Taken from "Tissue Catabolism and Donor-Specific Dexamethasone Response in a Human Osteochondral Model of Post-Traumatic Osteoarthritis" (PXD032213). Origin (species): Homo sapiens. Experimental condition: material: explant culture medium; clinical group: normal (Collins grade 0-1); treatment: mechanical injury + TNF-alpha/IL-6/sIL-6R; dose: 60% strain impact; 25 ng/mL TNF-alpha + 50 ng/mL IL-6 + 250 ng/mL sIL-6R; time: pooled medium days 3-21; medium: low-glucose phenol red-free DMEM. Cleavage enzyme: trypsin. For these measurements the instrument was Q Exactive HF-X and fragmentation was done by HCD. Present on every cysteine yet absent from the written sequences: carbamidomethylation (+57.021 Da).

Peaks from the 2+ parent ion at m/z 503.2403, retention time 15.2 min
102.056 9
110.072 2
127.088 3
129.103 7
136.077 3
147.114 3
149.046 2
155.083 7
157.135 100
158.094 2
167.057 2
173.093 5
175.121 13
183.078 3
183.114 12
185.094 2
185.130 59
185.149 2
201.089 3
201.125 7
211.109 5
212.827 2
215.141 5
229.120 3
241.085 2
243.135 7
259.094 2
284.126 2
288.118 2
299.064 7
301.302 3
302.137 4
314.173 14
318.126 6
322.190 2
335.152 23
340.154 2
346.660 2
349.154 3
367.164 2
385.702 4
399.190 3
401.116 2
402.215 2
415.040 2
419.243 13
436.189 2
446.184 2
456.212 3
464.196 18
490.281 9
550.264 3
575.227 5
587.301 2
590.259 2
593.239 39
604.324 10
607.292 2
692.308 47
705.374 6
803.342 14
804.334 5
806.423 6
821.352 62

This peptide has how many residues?
Peptide length = 8 residues.

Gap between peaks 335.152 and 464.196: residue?
A residue mass of 129.043, that of glutamate (E), matches the observed gap of 129.044.

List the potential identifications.
ALEVEECR
Certainty: confident, 99%

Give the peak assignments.
y1 175.12, y2 335.15, y3 464.20, y4 593.24, y5 692.31, y5(2+) 346.66, y6 821.35, b2 185.13, b3 314.17, y1-NH3 158.09, y2-NH3 318.13, y3-H2O 446.18, y4-H2O 575.23, y4-H2O(2+) 288.12, y6-H2O 803.34, a2 157.14, int. EV-CO 201.13, int. EV-H2O 211.11, int. LE-CO 215.14, int. EV 229.12, int. EE-H2O 241.09, int. LE 243.14, int. EE 259.09, immonium E 102.06
Looks chimeric with: EATTNAPFR/2 at m/z 503.75, with b2 201.09, b3 302.14, y2 322.19, y3 419.24, y4 490.28, y5 604.32, y6 705.37, y7 806.42